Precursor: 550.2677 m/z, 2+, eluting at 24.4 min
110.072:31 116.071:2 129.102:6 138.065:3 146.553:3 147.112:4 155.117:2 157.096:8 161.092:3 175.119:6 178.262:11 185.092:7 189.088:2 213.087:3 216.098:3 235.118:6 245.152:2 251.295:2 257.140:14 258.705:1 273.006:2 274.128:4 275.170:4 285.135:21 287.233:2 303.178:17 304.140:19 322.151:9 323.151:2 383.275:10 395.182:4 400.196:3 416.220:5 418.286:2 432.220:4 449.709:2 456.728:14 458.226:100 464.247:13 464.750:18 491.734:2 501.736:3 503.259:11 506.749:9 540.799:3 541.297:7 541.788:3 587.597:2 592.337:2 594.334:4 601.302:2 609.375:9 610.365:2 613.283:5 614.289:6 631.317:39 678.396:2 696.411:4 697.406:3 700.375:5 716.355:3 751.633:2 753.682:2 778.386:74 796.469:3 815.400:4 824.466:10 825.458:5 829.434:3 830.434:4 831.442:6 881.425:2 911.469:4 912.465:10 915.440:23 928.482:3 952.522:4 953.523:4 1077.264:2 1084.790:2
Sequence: SPHFQAEQR (firm, 99%)
Modified residues: none | Elemental formula: C47H70N16O15 | Bond coverage: 8 of 8 | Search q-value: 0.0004 | Protein's organism: Homo sapiens | Measured neutral mass: 1098.521 Da | Residues the ladder does not order: none
Peak assignments: 110.072 immonium H, 157.096 a2, 175.119 y1, 185.092 b2, 235.118 int PH, 257.140 int HF-CO, 285.135 int HF, 303.178 y2, 304.140 b3-H2O, 322.151 b3, 432.220 y3, 449.709 y7-NH3^2, 458.226 y7^2, 503.259 y4, 506.749 y8^2, 614.289 y5-NH3, 631.317 y5, 778.386 y6, 915.440 y7

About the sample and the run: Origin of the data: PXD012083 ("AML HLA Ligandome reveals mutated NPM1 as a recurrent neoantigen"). Source species: Homo sapiens. These peptides were analyzed without prior protease digestion. The spectra were recorded with HCD fragmentation.